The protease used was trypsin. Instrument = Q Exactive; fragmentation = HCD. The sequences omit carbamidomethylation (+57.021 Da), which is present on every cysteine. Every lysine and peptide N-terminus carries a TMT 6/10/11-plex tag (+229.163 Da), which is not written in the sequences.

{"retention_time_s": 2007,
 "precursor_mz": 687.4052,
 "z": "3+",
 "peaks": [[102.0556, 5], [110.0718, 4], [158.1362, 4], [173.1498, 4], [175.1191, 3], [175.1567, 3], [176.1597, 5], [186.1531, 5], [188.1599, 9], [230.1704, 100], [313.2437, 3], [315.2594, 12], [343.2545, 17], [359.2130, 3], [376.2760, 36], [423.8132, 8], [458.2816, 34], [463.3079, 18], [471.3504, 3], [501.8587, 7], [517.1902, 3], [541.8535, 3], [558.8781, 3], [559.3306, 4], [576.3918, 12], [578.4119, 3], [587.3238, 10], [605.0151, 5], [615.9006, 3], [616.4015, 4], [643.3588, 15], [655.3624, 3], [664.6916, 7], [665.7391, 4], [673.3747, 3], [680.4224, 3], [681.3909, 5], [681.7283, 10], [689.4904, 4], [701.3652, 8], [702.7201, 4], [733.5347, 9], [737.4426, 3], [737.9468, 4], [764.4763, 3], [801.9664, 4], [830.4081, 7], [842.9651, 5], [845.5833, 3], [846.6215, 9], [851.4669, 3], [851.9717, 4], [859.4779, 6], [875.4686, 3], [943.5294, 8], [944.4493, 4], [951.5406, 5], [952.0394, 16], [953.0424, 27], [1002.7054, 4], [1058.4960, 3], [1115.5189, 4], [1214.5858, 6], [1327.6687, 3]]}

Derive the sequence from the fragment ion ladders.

The neutral mass is 2059.194 Da for the 3+ precursor at m/z 687.4052.

y ladder as read from the C-terminus, with water plus a proton (19.018) as the base:
y1 376.2760: +357.2582 = K(+229.16)
y2 733.5347: +357.2587 = K(+229.16)
y3 846.6215: +113.0868 = L/I
y 1002.7054: +156.0839 = possibly R, or G + V
Whole peptide (MH+) minus the last y ion: 1057.50 = a stretch of undetermined residues

b series read N-terminus first; origin at a proton (1.007):
b1 343.2545: +342.2472 = L/I with the terminal +229.16
b2 458.2816: +115.0271 = D
b3 587.3238: +129.0422 = E
b4 701.3652: +114.0414 = N
b5 830.4081: +129.0429 = E
b6 944.4493: +114.0412 = N
b7 1058.4960: +114.0467 = N
b8 1115.5189: +57.0229 = G
b9 1214.5858: +99.0669 = V
b10 1327.6687: +113.0829 = L/I
Delta mass, final b ion to full peptide (MH+ minus water): 714.52 = perhaps K(+229.16) + K(+229.16)

The matching peptide is IDENENNGVLKK; 2059.188 Da is its calculated mass. Telling L from I takes more than these masses.

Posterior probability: 99%
Ion assignments: 376.2760 = y1, 733.5347 = y2, 846.6215 = y3, 423.8132 = y3²⁺, 1002.7054 = y5, 501.8587 = y5²⁺, 558.8781 = y6²⁺, 615.9006 = y7²⁺, 680.4224 = y8²⁺, 737.4426 = y9²⁺, 801.9664 = y10²⁺, 859.4779 = y11²⁺, 343.2545 = b1, 458.2816 = b2, 587.3238 = b3, 701.3652 = b4, 830.4081 = b5, 944.4493 = b6, 1058.4960 = b7, 1115.5189 = b8, 1214.5858 = b9, 1327.6687 = b10, 842.9651 = b11²⁺, 315.2594 = a1, 559.3306 = a3, 673.3747 = a4, 681.7283 = prec-NH3³⁺, 471.3504 = int LK, 102.0556 = immonium E, 230.1704 = cleaved tag, 616.4015 = y7²⁺ iso1, 737.9468 = y9²⁺ iso1